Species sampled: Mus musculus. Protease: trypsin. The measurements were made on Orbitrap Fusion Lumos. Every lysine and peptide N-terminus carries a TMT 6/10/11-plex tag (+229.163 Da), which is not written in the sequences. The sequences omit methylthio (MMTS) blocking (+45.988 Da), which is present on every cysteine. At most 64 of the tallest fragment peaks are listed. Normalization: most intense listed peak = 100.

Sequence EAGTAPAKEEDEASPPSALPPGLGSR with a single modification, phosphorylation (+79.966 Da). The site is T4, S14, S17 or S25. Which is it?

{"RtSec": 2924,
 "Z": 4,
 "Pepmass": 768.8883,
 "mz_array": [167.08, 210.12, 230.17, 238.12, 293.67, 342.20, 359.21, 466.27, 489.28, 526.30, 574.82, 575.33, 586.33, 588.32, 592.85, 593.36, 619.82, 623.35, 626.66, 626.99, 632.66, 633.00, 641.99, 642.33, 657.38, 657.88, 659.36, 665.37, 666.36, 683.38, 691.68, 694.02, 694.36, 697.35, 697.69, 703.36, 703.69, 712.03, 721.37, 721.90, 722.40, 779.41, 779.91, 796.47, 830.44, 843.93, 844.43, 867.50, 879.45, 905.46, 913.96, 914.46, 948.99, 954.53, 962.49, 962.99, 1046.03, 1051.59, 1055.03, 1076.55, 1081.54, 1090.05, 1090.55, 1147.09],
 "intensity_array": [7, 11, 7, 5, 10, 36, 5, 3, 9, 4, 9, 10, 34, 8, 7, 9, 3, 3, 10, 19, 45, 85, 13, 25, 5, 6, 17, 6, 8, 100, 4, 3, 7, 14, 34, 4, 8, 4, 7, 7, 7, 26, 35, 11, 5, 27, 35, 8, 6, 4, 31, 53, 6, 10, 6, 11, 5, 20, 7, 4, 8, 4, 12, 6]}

Assigned site S14: EAGTAPAKEEDEAS[Phospho]PPSALPPGLGSR. With the modification on S14 there is a fit to y12²⁺ at 574.82, y10 at 954.53 and y11 at 1051.59; with it on S17 there is not. Modification at S14 explains b5 at 659.36, b11²⁺ at 779.41 and b12²⁺ at 843.93; modification at T4 does not. y7²⁺ at 342.20, y6 at 586.33 and y7 at 683.38 will fit S14 but will not fit S25.

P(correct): 99%
Annotated peaks: 230.17 intact tag, 293.67 y6²⁺, 342.20 y7²⁺, 359.21 b1, 466.27 int. PPSAL, 489.28 y5, 526.30 y11²⁺, 574.82 y12²⁺, 575.33 y12²⁺ iso1, 586.33 y6, 588.32 b4, 592.85 b8²⁺, 593.36 b8²⁺ iso1, 657.38 b9²⁺, 657.88 b9²⁺ iso1, 659.36 b5, 665.37 y7-H2O, 666.36 y7-NH3, 683.38 y7, 721.90 b10²⁺, 722.40 b10²⁺ iso1, 779.41 b11²⁺, 779.91 b11²⁺ iso1, 796.47 y8, 843.93 b12²⁺, 844.43 b12²⁺ iso1, 867.50 y9, 879.45 b13²⁺, 913.96 b14-H3PO4²⁺, 914.46 b14-H3PO4²⁺ iso1, 954.53 y10, 962.49 b15-H3PO4²⁺, 962.99 b15-H3PO4²⁺ iso1, 1051.59 y11, 1090.05 b18-H3PO4²⁺